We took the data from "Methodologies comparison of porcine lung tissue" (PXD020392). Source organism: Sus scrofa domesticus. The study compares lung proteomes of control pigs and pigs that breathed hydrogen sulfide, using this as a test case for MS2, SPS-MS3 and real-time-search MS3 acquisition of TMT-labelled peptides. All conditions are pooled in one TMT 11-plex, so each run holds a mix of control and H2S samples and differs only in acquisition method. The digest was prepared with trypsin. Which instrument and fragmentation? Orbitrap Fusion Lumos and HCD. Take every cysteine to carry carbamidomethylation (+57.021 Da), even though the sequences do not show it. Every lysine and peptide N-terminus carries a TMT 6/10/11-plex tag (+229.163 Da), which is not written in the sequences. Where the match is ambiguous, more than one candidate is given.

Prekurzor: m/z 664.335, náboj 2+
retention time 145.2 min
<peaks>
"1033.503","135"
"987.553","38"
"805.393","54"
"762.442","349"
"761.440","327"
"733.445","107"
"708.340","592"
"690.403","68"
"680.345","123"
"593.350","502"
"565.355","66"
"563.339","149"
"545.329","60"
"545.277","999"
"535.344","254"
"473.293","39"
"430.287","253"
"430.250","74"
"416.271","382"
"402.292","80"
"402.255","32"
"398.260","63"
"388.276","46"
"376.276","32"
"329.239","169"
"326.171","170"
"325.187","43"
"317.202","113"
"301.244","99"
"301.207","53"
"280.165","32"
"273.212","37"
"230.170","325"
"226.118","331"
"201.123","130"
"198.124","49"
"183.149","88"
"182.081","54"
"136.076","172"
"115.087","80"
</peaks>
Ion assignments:
182.08,y(1) +Y
301.21,b(1) +A
430.25,b(2) +E
545.28,b(3) +D
708.34,b(4) +Y
805.39,b(5) +P
1033.50,b(7) +ID
273.21,a(1)
402.26,a(2)
680.35,a(4)
326.17,int(PID)
136.08,immonium Y
230.17,intact tag
Peptide matches:
  AEDYPIDLY (99%)
Measured neutral mass: 1326.655 Da